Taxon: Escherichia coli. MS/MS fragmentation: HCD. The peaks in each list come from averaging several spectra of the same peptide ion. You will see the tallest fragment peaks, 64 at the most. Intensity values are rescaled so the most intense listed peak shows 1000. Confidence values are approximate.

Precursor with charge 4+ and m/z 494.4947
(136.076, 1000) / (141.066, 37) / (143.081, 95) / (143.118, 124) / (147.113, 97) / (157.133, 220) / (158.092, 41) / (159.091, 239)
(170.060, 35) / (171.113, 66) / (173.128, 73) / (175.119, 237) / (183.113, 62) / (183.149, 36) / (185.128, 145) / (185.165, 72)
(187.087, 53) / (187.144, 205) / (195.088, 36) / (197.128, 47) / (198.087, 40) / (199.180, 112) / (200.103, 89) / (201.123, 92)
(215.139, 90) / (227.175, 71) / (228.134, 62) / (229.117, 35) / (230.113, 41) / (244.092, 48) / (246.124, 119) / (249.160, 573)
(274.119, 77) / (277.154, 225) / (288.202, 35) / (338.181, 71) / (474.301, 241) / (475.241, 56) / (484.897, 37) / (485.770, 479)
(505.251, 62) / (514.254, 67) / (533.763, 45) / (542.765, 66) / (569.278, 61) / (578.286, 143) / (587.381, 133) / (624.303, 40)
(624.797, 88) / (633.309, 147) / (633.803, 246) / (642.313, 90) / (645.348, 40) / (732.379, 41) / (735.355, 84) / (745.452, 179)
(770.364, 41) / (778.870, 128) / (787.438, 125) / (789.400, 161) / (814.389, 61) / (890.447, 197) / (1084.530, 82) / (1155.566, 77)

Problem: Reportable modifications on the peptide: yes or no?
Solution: No modification to report.

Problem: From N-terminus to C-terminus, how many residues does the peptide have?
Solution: Length: 18 residues.

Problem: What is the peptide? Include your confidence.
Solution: YLAASWQAGHTGSGLHYR
P(correct): 99%

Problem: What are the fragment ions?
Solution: 175.12 is y1 | 338.18 is y2 | 475.24 is y3 | 645.35 is y5 | 732.38 is y6 | 789.40 is y7 | 890.45 is y8 | 514.25 is y9++ | 1084.53 is y10 | 542.77 is y10++ | 1155.57 is y11 | 578.29 is y11++ | 642.31 is y12++ | 735.36 is y13++ | 778.87 is y14++ | 814.39 is y15++ | 277.15 is b2 | 158.09 is y1-NH3 | 505.25 is y9-H2O++ | 533.76 is y10-H2O++ | 569.28 is y11-H2O++ | 633.31 is y12-H2O++ | 633.80 is y12-NH3++ | 770.36 is y14-NH3++ | 249.16 is a2 | 143.08 is int(AA) | 143.12 is int(GL-CO) | 157.13 is int(LA-CO) | 171.11 is int(GL) | 185.13 is int(LA) | 195.09 is int(GH) | 200.10 is int(QA) | 230.11 is int(AAS) | 246.12 is int(SW-CO) | 274.12 is int(SW) | 136.08 is Imm-Y

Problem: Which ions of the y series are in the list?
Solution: y1, y2, y3, y5, y6, y7, y8, y9, y10, y11, y12, y13, y14 and y15.